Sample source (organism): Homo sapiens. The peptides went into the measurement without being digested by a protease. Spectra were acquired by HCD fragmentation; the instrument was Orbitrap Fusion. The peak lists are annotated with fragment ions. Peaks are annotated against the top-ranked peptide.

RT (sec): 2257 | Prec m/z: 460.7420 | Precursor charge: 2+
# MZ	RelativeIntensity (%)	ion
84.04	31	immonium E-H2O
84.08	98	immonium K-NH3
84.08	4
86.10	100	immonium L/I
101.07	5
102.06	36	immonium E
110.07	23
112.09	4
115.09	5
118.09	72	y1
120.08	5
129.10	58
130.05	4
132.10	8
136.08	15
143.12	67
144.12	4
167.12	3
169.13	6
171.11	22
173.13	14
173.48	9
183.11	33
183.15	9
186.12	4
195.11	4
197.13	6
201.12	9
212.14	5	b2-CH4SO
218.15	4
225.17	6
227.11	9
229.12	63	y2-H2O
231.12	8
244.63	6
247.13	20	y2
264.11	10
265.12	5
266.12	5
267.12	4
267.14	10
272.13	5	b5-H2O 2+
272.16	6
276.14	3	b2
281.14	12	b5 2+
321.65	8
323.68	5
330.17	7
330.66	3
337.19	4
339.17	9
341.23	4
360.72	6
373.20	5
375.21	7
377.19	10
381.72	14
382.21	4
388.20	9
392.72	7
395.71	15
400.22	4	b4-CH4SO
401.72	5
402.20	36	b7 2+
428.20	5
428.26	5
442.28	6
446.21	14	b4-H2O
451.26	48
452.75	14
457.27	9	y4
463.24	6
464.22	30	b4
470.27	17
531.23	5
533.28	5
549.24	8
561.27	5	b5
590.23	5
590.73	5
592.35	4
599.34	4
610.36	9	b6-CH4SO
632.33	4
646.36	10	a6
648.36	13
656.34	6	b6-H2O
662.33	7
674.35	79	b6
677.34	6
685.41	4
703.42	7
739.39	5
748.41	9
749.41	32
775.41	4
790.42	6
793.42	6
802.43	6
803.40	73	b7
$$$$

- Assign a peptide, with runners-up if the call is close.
  KM[Oxidation]STPIEV
Match confidence: very likely

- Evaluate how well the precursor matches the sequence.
  The theoretical value, m/z 460.7415, yields a relative error of +1.1 ppm.